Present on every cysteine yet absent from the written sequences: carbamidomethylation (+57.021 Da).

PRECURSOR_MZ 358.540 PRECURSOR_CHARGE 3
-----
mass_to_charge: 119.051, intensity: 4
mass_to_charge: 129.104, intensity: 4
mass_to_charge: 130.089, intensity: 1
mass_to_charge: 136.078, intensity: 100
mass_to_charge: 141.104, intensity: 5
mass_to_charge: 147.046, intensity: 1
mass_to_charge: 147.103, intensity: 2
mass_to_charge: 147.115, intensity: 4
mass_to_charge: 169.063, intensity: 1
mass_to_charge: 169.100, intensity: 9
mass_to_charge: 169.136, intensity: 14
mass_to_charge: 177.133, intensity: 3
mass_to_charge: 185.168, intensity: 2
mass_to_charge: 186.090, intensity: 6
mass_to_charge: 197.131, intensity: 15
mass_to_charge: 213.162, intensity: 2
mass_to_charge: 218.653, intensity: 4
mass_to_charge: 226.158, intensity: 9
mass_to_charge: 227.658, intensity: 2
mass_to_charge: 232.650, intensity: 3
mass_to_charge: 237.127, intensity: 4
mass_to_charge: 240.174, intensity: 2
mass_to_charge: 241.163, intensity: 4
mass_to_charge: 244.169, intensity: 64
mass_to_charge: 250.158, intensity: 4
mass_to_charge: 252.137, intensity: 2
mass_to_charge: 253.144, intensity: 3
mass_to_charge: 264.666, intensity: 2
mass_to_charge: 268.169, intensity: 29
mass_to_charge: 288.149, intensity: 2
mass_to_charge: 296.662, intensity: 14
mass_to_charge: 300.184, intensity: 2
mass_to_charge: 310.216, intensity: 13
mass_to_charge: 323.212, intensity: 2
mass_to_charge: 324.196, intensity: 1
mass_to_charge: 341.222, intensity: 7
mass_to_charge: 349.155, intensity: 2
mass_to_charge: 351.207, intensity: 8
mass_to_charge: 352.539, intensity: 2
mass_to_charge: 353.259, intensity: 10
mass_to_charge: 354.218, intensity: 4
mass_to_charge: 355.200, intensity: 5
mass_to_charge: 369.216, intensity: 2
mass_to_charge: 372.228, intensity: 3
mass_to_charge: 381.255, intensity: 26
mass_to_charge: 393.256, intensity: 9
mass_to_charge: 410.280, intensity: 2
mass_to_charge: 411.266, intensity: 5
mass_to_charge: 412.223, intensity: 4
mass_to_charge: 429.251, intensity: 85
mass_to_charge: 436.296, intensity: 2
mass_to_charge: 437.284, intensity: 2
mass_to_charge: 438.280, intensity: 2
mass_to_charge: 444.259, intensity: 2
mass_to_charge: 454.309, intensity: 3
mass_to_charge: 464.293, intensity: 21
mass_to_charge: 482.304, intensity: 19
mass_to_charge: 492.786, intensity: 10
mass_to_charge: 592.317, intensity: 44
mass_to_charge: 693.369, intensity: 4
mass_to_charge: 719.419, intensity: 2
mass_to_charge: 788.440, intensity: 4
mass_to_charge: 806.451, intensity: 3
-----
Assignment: APVLTYGQPK, 99%
Modified residues: none | Elemental formula: C50H80N12O14 | Theoretical neutral mass: 1072.5917 Da | Bonds covered: 8 of 9 | Source protein: EF-hand domain-containing protein 1 (EFHC1, Q5JVL4) | Precursor neutral mass: 1072.598 Da
Peaks accounted for: y1 at 147.115, y2 at 244.169, y3 at 372.228, y4 at 429.251, y5 at 592.317, y5^2+ at 296.662, y6 at 693.369, y7 at 806.451, b2 at 169.100, b3 at 268.169, b4 at 381.255, b5 at 482.304, y1-H2O at 129.104, y1-NH3 at 130.089, y2-H2O at 226.158, y3-H2O at 354.218, y3-NH3 at 355.200, y4-NH3 at 412.223, y5-NH3^2+ at 288.149, y7-H2O at 788.440, y8-H2O^2+ at 444.259, y9-H2O^2+ at 492.786, b3-H2O at 250.158, b5-H2O at 464.293, a2 at 141.104, a3 at 240.174, a4 at 353.259, a5 at 454.309, prec-H2O^3+ at 352.539, internal PV-CO at 169.136, internal VL-CO at 185.168, internal GQ at 186.090, internal PV at 197.131, internal VL at 213.162, internal PVL at 310.216, internal YGQ at 349.155, internal PVLT at 411.266, Y immonium at 136.078

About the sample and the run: The analysed material came from Homo sapiens. Proteolysis: trypsin. For these spectra the fragmentation method was HCD.